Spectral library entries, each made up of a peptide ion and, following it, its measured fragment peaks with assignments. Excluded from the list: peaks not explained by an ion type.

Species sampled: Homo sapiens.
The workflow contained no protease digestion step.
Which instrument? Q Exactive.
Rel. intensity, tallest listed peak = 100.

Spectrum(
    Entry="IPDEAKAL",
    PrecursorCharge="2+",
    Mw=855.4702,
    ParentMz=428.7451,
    ms2=[(132.102,3,"y1"),(183.149,2,"a2"),(185.092,2,"int PD-CO"),(200.139,3,"int AK"),(203.139,3,"y2"),(211.144,2,"b2"),(213.087,4,"int PD"),(245.077,1,"int DE"),(316.113,2,"int DEA"),(331.233,4,"y3"),(342.129,5,"int PDE"),(402.272,3,"y4"),(413.166,9,"int PDEA"),(444.209,2,"int DEAK"),(513.305,2,"y5-H2O"),(531.314,6,"y5"),(541.261,9,"int PDEAK"),(612.299,13,"int PDEAKA"),(628.328,1,"y6-H2O"),(646.340,19,"y6"),(697.393,3,"a7"),(725.382,6,"b7"),(743.393,100,"y7")]
)
How sure: high

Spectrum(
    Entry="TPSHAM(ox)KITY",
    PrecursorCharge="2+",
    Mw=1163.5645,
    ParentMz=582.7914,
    ms2=[(136.076,9,"imm. Y"),(171.113,21,"a2"),(182.081,33,"y1"),(199.108,20,"b2"),(215.139,9,"int IT"),(225.099,10,"int SH"),(265.119,9,"y2-H2O"),(268.130,9,"b3-H2O"),(283.129,100,"y2"),(347.175,6,"int AM(ox)K"),(395.203,10,"a4"),(423.198,9,"b4"),(476.225,8,"b5-H2O"),(483.247,9,"b9-H2O++"),(494.236,12,"b5"),(524.308,6,"y4"),(641.269,23,"b6"),(668.320,8,"int PSHAM(ox)K"),(671.348,6,"y5"),(678.381,9,"y6-CH4SO"),(705.370,18,"b7-CH4SO"),(742.379,12,"y6"),(769.367,69,"b7"),(815.442,7,"y7-CH4SO"),(818.449,19,"b8-CH4SO"),(854.453,45,"a8"),(864.443,68,"b8-H2O"),(879.435,26,"y7"),(882.448,76,"b8"),(902.478,13,"y8-CH4SO"),(955.503,36,"a9"),(966.472,44,"y8"),(983.488,43,"b9"),(999.523,17,"y9-CH4SO"),(1045.516,10,"y9-H2O"),(1063.524,37,"y9"),(1164.573,91,"parent")]
)
How sure: high

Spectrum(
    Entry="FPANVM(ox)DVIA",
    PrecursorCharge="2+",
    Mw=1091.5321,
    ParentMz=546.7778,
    ms2=[(203.140,10,"y2"),(217.133,6,"a2"),(245.129,4,"b2"),(263.071,3,"int M(ox)D"),(283.142,3,"int PAN"),(288.171,2,"a3"),(316.166,3,"b3"),(362.139,3,"int VM(ox)D"),(382.209,6,"int PANV"),(430.209,3,"b4"),(501.280,4,"a5"),(529.282,15,"b5"),(644.268,7,"int PANVM(ox)D"),(676.314,28,"b6"),(727.343,21,"b7-CH4SO"),(774.316,3,"b7-NH3"),(791.338,100,"b7"),(826.407,5,"b8-CH4SO"),(862.414,17,"a8"),(873.385,6,"b8-NH3"),(890.405,22,"b8")]
)
How sure: high